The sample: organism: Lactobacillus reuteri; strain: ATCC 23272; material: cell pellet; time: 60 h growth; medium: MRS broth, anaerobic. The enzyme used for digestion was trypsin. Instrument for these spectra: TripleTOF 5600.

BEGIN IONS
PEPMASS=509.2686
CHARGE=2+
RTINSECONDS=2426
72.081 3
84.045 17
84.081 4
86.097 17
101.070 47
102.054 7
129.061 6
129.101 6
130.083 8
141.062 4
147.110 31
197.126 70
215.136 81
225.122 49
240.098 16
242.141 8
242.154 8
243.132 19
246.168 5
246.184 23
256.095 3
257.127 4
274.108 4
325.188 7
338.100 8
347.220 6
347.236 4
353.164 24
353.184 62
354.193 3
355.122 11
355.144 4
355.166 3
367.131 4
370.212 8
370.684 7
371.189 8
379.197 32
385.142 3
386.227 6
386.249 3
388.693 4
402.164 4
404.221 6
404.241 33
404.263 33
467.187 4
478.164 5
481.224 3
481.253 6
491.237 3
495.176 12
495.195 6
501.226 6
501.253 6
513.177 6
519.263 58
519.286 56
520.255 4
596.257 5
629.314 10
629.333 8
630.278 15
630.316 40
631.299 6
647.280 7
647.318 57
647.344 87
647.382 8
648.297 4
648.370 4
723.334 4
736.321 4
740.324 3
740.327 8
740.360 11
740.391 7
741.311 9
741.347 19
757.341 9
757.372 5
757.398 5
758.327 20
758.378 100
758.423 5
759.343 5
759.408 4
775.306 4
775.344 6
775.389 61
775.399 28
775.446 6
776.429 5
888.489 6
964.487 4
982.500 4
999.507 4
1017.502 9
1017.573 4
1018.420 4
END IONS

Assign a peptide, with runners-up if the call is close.
ELQQDGTVK
Estimated confidence: very high
Also possible: none in contention

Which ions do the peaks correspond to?
72.081 -> imm V | 84.045 -> imm E-H2O | 84.081 -> imm K-NH3 | 86.097 -> imm L/I | 101.070 -> imm Q | 102.054 -> a1 | 129.101 -> y1-H2O | 130.083 -> y1-NH3 | 147.110 -> y1 | 215.136 -> a2 | 225.122 -> b2-H2O | 242.154 -> internal-LQ | 243.132 -> b2 | 246.184 -> y2 | 256.095 -> internal-DGT-H2O | 257.127 -> internal-QQ | 274.108 -> internal-DGT | 347.236 -> y3 | 353.184 -> b3-H2O | 354.193 -> b3-H2O isotope | 370.212 -> internal-LQQ | 371.189 -> b3 | 379.197 -> y7-H2O++ | 386.249 -> y4-H2O | 402.164 -> internal-QDGT | 404.241 -> y4 | 481.253 -> b4-H2O | 501.253 -> y5-H2O | 519.286 -> y5 | 596.257 -> b5-H2O | 629.333 -> y6-H2O | 630.316 -> y6-NH3 | 647.344 -> y6 | 757.372 -> y7-H2O | 758.378 -> y7-NH3 | 775.399 -> y7 | 888.489 -> y8

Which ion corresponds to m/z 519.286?
m/z 519.286 corresponds to y5, i.e. the last 5 residues (DGTVK), charge 1+.

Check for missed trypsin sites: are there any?
No, none.

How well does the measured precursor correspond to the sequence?
m/z calculated: 509.2642. Resulting error: +8.6 ppm.